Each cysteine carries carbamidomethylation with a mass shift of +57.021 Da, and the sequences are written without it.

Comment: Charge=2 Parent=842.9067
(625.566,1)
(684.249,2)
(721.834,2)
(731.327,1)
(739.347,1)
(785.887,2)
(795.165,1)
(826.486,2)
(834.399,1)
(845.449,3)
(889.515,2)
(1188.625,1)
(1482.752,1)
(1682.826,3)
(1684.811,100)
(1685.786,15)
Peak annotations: b7 684.249, precursor-NH3^2 834.399, y16 1482.752
Matches:
1. DSSAHGELSSAAAAAALR [60%]

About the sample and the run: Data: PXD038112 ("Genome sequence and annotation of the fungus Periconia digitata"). The biological source of the sample is Periconia digitata. The protease here was trypsin. The experiment used timsTOF Pro as its mass spectrometer.